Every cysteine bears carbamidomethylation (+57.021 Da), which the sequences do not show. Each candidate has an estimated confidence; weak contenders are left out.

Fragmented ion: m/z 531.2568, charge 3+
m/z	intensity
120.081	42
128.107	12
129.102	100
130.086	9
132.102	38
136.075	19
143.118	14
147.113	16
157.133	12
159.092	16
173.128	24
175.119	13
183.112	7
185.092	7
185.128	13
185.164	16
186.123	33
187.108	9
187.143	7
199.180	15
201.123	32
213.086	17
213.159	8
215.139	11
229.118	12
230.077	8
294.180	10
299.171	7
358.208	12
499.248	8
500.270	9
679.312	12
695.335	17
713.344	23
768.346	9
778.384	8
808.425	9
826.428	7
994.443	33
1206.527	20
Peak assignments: 120.081 imm F, 129.102 y1-18, 130.086 y1-17, 147.113 y1, 159.092 imm W, 173.128 a2, 183.112 b2-18, 201.123 b2, 294.180 y2, 768.346 y5, 994.443 y7, 1206.527 y9
Call: VTGKPDPECQWFK
Assignment confidence: 99%
Next best: -
Mods: only the fixed ones
Calculated monoisotopic mass: 1590.7501 Da
Intensity explained: 46%
Cleavages seen: 6 of 12
Order taken from the database: V1-T2, G3-K4, P5-D6, P7-E8, C9-W11

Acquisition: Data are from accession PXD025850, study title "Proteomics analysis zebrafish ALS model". The sample was obtained from Danio rerio. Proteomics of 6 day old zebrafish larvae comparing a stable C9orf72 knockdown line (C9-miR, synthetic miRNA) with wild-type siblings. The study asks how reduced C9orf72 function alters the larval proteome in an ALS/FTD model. Digested with trypsin. Acquisition was done on Q Exactive.